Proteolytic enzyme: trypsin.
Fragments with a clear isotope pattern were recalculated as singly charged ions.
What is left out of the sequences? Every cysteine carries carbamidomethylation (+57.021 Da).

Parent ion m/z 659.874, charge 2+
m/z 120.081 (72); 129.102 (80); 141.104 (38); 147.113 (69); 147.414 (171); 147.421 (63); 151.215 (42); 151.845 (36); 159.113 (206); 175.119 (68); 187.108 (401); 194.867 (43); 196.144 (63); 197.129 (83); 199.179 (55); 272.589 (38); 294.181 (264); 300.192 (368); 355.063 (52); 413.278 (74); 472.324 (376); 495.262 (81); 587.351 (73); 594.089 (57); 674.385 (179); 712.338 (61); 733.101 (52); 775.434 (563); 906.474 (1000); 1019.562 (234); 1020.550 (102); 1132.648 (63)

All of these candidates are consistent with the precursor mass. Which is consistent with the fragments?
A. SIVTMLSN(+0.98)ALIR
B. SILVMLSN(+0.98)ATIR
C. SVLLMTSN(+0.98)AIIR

C

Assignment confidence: near certain
Marked peaks: 175.119 y1; 472.324 y4; 587.351 y5; 674.385 y6; 775.434 y7; 906.474 y8; 1019.562 y9; 1132.648 y10; 187.108 b2; 300.192 b3; 413.278 b4; 159.113 a2